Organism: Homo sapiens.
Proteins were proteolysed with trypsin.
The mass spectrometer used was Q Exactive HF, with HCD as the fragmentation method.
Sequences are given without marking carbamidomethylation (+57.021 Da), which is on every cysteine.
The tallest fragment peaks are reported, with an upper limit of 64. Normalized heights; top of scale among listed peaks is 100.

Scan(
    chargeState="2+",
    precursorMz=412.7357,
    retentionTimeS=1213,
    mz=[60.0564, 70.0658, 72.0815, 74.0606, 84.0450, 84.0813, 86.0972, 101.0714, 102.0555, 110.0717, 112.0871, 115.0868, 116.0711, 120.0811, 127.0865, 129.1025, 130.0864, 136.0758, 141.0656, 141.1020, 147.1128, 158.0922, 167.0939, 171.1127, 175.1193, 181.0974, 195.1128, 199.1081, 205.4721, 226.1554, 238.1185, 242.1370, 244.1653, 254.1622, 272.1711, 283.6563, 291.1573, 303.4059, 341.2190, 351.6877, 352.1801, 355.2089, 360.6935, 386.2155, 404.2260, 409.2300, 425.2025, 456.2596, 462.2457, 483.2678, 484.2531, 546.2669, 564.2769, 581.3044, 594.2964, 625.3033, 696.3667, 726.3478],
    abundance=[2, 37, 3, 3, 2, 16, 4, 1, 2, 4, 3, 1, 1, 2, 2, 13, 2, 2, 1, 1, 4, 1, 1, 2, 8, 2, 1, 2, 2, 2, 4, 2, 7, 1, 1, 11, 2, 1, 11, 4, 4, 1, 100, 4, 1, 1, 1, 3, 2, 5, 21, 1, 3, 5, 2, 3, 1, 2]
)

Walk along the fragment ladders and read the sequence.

Precursor (2+) at m/z 412.7357: neutral mass 823.457 Da.

y-ion ladder, read starting at the C-terminus, from H2O plus a proton (19.018):
y1 147.1128: +128.0950 = K
y2 244.1653: +97.0525 = P
y3 341.2190: +97.0537 = P
From the final y ion to the whole peptide (MH+): 483.25 = a stretch that the mass alone does not identify

b series from the N-terminal end, starting value H+ (1.007):
b2 254.1622: +253.1549 = a gap consistent with P + R
b3 355.2089: +101.0467 = T
b4 484.2531: +129.0442 = E
b5 581.3044: +97.0513 = P
The last b ion falls 225.15 short of MH+ minus water, which corresponds to a gap consistent with K + P

Reading, N- to C-terminus: [253.1549 Da]TEPPK (unresolved stretches are given as masses).

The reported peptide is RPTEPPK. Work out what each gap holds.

The gap of 253.1549 is RP, calculated 253.154.
The peptide's calculated mass is 823.455 Da.

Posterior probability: 95%
Fragment ions: P immonium = 70.07, T immonium = 74.06, E-18 immonium = 84.05, K-17 immonium = 84.08, E immonium = 102.06, R-17 immonium = 112.09, y1-18 = 129.10, y1-17 = 130.09, y1 = 147.11, y2-18 = 226.16, y2 = 244.17, b2 = 254.16, b5(2+) = 291.16, y3 = 341.22, b3 = 355.21, prec-17(2+) = 404.23, PTEP internal = 425.20, a4 = 456.26, b4 = 484.25, b5-17 = 564.28, b5 = 581.30